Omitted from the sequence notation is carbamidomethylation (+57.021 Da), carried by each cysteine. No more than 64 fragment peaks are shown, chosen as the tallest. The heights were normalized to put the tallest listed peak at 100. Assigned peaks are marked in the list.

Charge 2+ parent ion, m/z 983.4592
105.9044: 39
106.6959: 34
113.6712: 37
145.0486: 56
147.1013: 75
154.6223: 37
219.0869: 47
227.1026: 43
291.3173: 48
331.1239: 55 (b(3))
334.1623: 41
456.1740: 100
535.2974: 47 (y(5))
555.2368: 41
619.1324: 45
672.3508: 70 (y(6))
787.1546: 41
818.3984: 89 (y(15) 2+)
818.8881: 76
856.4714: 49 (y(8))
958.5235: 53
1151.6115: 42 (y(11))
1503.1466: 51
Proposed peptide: SENPEEEGHTALHFAAAR
P(correct): 90%
Lower-ranked matches: none in contention
Precursor mass error: +3.1 ppm
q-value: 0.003
Protein: Flagellar associated protein (CHLRE_14g614850v5, A0A2K3CXH6)
Protein positions: 65-82
Order not shown by the fragments: S1-N3, P4-E7, G8-T10, A11-L12, F14-R18

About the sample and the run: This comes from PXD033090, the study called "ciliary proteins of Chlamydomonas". Sample species: Chlamydomonas reinhardtii. Sample conditions: strain: 21gr (CC-1690, mt+); genotype: wild type; material: cilia. For digestion, trypsin was used. Setup: Q Exactive HF, HCD.